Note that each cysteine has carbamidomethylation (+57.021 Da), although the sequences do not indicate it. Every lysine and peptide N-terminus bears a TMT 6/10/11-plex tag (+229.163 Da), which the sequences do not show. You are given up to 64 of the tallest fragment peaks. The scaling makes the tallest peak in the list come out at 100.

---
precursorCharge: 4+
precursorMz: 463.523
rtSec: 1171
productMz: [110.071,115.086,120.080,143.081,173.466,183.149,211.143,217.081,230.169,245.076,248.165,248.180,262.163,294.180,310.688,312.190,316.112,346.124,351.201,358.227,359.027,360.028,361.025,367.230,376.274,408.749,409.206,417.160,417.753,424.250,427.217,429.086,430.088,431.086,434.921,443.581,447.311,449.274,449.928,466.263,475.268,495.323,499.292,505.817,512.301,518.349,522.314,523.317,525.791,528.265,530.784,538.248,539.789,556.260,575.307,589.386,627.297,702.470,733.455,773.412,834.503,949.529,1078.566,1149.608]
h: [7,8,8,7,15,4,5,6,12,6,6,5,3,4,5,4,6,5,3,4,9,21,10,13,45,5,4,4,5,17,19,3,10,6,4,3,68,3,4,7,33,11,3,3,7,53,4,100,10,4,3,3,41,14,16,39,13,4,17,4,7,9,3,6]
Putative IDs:
* HGVPLTDEALAAAK | 99%
PTMs: only the fixed ones
Formula: C77[13C]8H141N19[15N]2O24
Monoisotopic mass: 1850.0667 Da
Bonds covered: 13 of 13
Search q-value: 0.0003
Precursor neutral mass: 1850.063 Da
Order not fixed by the main ion series: none
Ion assignments: 110.071 (immonium H), 115.086 (internal AA-CO), 143.081 (internal AA), 183.149 (internal PL-CO), 211.143 (internal PL), 217.081 (internal TD), 230.169 (tag ion), 245.076 (internal DE), 262.163 (b3++), 294.180 (internal PLT-H2O), 310.688 (b4++), 312.190 (internal PLT), 316.112 (internal DEA), 346.124 (internal TDE), 358.227 (b5-H2O++), 367.230 (b1+), 376.274 (y1+), 408.749 (b6-H2O++), 417.160 (internal TDEA), 417.753 (b6++), 424.250 (b2+), 427.217 (internal PLTD), 447.311 (y2+), 466.263 (b7-H2O++), 475.268 (b7++), 495.323 (a3+), 518.349 (y3+), 523.317 (b3+), 530.784 (b8-H2O++), 539.789 (b8++), 556.260 (internal PLTDE), 575.307 (b9++), 589.386 (y4+), 627.297 (internal PLTDEA), 702.470 (y5+), 733.455 (b5+), 834.503 (b6+), 949.529 (b7+), 1078.566 (b8+), 1149.608 (b9+)

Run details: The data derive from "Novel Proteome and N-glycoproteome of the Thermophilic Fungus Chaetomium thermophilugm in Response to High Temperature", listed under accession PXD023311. Sample from Thermochaetoides thermophila. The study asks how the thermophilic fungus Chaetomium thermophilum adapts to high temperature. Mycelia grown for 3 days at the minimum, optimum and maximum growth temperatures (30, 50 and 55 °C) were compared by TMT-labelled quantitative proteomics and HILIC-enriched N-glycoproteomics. Sample conditions: strain: CGMCC 3.17990; material: mycelium; medium: CCM medium; time: 3 days growth; temperature: 30, 50 and 55 °C mixed in one TMT set; fraction: 17. enzyme=trypsin. Data were collected with HCD fragmentation on Q Exactive Plus.